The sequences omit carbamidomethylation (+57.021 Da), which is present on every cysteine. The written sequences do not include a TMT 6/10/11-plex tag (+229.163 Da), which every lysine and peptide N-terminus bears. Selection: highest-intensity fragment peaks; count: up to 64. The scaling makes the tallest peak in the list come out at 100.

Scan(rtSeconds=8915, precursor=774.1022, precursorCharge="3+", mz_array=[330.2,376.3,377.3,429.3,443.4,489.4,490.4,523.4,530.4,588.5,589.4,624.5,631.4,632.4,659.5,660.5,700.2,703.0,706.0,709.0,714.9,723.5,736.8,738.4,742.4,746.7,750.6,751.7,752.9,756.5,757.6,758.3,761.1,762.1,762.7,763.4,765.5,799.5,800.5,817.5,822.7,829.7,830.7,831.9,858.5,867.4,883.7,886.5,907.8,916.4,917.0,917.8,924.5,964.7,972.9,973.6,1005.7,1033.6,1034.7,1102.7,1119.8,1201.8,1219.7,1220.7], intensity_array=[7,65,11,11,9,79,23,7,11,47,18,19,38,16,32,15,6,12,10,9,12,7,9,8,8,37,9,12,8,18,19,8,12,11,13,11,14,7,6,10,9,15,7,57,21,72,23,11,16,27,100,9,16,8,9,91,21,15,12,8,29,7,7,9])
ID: NVSTPSAFGEGQSGLAVLK, 0.99
Calculated monoisotopic mass: 2319.2840 Da
Precursor mass error: +0.3 ppm
Bonds covered: 12 of 18
Source protein: DNA polymerase zeta catalytic subunit (REV3L, O60673)
Residues whose order the peaks leave open: N1-V2, P5-A7, G9-E10, G11-Q12, G14-L15
Fragment assignments:
y1	376.3
y2	489.4
y3	588.5
y4	659.5
y4(2+)	330.2
y6	829.7
b2	443.4
b3	530.4
b4	631.4
b7	886.5
b8	1033.6
b10	1219.7
b12(2+)	703.0
b13(2+)	746.7
b15(2+)	831.9
b16(2+)	867.4
b17(2+)	916.4
y12-H2O(2+)	709.0
b10-H2O	1201.8
b15-H2O(2+)	822.7
y1 13C	377.3
y2 13C	490.4
y3 13C	589.4
b4 13C	632.4
y4 13C	660.5
y6 13C	830.7
b8 13C	1034.7

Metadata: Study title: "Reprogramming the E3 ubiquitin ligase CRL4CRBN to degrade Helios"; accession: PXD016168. Organism of origin: Homo sapiens. Enzyme used for proteolysis: trypsin. Instrument used: Orbitrap Fusion Lumos. Fragmentation used: CID. Expect fragment mass errors of up to 0.5 m/z.